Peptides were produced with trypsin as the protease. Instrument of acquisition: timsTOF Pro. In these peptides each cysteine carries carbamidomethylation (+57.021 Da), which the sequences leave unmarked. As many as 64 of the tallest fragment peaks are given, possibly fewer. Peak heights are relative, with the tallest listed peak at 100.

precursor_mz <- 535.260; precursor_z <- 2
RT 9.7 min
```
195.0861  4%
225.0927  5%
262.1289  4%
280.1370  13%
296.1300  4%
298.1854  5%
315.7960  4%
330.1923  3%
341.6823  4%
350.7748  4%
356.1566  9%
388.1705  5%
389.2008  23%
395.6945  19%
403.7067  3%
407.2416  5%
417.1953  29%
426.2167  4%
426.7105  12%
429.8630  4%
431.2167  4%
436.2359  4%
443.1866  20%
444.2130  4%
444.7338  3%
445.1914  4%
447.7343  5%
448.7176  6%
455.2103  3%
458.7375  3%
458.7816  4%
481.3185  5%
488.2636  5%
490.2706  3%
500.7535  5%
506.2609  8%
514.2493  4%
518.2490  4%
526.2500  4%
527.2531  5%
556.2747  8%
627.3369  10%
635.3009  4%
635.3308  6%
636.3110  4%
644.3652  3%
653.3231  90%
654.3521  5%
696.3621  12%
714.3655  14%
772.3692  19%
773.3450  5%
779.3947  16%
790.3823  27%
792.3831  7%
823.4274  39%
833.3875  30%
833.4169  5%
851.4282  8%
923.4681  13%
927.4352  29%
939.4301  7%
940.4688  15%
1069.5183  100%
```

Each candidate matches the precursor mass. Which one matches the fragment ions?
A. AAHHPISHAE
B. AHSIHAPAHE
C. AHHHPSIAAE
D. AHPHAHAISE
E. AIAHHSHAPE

The answer is AAHHPISHAE, option A.

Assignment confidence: secure, 99%
Ion assignments:
262.1289 → b3-18
280.1370 → b3
356.1566 → y3
389.2008 → a4
395.6945 → y7(2+)
417.1953 → b4
426.2167 → b8(2+)
443.1866 → y4
514.2493 → b5
526.2500 → prec-18(2+)
556.2747 → y5
627.3369 → b6
653.3231 → y6
696.3621 → b7-18
714.3655 → b7
772.3692 → y7-18
790.3823 → y7
823.4274 → a8
833.4169 → b8-18
851.4282 → b8
927.4352 → y8
1069.5183 → prec